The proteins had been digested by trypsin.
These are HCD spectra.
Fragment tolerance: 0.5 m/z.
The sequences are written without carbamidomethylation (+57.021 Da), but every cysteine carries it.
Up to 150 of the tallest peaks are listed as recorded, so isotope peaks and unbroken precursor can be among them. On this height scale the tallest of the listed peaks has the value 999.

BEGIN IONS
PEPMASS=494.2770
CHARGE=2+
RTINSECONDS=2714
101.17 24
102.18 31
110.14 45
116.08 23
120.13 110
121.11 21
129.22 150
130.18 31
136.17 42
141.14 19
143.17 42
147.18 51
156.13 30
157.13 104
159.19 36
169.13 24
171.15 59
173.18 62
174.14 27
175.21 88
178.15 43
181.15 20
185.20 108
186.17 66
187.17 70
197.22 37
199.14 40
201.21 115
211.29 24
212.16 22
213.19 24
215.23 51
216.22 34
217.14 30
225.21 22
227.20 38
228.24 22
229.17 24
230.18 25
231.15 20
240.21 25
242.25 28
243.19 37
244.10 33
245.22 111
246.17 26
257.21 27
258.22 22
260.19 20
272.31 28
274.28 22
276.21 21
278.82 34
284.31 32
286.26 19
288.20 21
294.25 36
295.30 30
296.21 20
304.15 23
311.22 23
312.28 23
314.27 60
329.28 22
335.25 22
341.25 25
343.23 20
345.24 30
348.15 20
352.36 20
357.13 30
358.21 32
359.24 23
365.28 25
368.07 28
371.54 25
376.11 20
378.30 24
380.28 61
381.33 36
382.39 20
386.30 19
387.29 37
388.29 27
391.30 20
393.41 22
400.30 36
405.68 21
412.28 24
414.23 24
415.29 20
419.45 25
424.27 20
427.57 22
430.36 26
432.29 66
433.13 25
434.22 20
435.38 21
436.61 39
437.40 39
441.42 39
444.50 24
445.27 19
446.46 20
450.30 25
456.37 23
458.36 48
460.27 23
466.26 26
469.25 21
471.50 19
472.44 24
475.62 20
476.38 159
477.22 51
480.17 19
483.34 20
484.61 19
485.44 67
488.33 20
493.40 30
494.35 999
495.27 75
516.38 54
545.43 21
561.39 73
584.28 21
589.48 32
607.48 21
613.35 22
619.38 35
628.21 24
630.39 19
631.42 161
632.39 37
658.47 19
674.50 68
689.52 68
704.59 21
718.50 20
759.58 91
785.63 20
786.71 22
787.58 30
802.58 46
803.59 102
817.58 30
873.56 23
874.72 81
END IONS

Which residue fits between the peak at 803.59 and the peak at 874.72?
The residue matching the gap of 71.13 is alanine (A), residue mass 71.04.

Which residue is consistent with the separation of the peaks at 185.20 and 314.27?
Peak-to-peak difference 129.07; matches glutamate (E), residue mass 129.04.

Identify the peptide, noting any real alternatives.
LAELESAVR
Confidence: confident, 99%

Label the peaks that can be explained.
157.13 = a2 or y1-18, 175.21 = y1, 185.20 = b2, 274.28 = y2, 286.26 = a3, 314.27 = b3, 345.24 = y3, 432.29 = y4, 433.13 = y4 M+1, 485.44 = precursor-18^2+, 561.39 = y5, 674.50 = y6, 803.59 = y7, 874.72 = y8